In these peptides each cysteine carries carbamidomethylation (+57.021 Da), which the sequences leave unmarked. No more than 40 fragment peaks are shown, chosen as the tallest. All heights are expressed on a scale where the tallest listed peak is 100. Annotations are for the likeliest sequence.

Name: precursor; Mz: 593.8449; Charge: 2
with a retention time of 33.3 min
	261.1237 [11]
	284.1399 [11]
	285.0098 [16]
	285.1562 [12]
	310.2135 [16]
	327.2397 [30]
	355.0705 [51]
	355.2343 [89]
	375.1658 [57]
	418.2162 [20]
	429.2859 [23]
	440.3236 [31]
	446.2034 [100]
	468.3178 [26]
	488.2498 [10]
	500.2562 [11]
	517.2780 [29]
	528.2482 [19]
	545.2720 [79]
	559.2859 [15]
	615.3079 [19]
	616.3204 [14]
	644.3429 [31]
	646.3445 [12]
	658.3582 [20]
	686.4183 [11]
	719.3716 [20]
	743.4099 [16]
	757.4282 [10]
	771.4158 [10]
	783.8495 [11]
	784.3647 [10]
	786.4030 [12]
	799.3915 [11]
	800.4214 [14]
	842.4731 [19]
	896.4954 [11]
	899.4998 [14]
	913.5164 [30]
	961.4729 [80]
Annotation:
327.2397  a4
355.2343  b4
440.3236  a5
468.3178  b5
719.3716  y7
842.4731  b8
896.4954  b9-NH3
913.5164  b9
Peptide matches:
1) GIALLPYNAVVG - strong, 90%
Formula: C56H91N13O15
Monoisotopic mass: 1185.6758 Da
Share of listed intensity explained: 25%
Bond coverage: 4 of 11
Protein: Small ribosomal subunit protein bS18 (rpsR, Q1D290)
Organism: Myxococcus xanthus
Neutral mass: 1185.675 Da
Order not fixed by the main ion series: G1-L4, P6-N8, V10-G12

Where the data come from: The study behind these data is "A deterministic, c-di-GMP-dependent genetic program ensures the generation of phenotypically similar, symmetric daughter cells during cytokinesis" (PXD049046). The biological material was derived from Myxococcus xanthus. Recorded for this sample: material: cells; treatment: biotin 100 µM and cephalexin 35 µg/ml; time: 4 h; medium: 1% CTT liquid medium; extract: streptavidin enrichment of biotinylated proteins, on-bead tryptic digest. Protease: trypsin. Precursors were fragmented using HCD; instrument: Orbitrap Exploris 480.